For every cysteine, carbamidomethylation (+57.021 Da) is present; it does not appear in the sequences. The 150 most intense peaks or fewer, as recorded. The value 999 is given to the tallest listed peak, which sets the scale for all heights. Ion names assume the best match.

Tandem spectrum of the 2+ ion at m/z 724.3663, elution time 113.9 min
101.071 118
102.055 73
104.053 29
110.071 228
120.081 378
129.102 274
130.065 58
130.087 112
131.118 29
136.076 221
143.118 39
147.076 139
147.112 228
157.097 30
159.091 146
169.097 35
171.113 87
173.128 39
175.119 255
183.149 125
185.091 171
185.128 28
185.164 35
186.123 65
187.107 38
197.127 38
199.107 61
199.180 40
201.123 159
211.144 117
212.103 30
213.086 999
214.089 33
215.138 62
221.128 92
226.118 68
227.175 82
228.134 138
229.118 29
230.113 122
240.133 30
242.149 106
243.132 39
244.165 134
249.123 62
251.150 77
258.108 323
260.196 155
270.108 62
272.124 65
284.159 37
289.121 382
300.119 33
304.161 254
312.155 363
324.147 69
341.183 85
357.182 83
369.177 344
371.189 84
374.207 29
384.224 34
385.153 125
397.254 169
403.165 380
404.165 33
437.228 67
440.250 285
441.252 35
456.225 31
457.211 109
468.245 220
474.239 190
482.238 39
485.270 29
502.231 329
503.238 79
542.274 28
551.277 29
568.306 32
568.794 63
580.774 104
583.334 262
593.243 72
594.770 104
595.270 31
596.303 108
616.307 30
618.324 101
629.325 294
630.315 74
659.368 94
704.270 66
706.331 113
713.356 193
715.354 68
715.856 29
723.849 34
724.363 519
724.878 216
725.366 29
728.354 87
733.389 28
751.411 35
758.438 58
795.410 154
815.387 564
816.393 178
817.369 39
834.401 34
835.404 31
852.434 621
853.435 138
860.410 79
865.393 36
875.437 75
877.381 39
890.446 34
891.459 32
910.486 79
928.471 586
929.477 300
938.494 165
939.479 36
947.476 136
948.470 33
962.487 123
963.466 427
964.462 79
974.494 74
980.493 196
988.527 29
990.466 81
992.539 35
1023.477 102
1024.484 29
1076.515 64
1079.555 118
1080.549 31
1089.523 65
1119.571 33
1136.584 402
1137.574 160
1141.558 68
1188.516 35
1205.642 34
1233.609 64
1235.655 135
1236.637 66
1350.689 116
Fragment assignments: 147.112 = y1 +K; 260.196 = y2 +L; 397.254 = y3 +H; 583.334 = y4 +W; 795.410 = y6 +PD; 852.434 = y7 +G; 980.493 = y8 +Q; 1079.555 = y9 +V; 1136.584 = y10 +G; 568.794 = y10 2+; 1235.655 = y11 +V; 618.324 = y11 2+; 1350.689 = y12 +D; 213.086 = b2 +PD; 312.155 = b3 +V; 369.177 = b4 +G; 468.245 = b5 +V; 596.303 = b6 +Q; 865.393 = b9 +GPD; 594.770 = b11 2+ +WH; 129.102 = y1-H2O; 130.087 = y1-NH3; 962.487 = y8-H2O; 963.466 = y8-NH3; 482.238 = y8-NH3 2+; 185.091 = a2; 284.159 = a3; 341.183 = a4; 440.250 = a5; 568.306 = a6; 715.354 = parent-H2O 2+; 724.363 = parent 2+; 270.108 = int GPD; 272.124 = int DVG; 371.189 = int DVGV; 384.224 = int VGVQ; 437.228 = int WHL; 101.071 = imm. Q; 110.071 = imm. H; 159.091 = imm. W; 214.089 = b2 isotope; 441.252 = a5 isotope; 595.270 = b11 2+ isotope; 715.856 = parent-H2O 2+ isotope; 853.435 = y7 isotope; 964.462 = y8-NH3 isotope; 1080.549 = y9 isotope
First choice: PDVGVQGPDWHLK
Match probability: 0.90
Molecular formula: C66H98N18O19
Theoretical neutral mass: 1446.7256 Da
Error: -5.2 ppm
From protein: Neuroblast differentiation-associated protein AHNAK (AHNAK, Q09666)
Species: Homo sapiens
Observed mass: 1446.718 Da
Stretches of unproven order: P8-D9

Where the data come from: The biological material was derived from Homo sapiens. MS2 fragmentation method: HCD.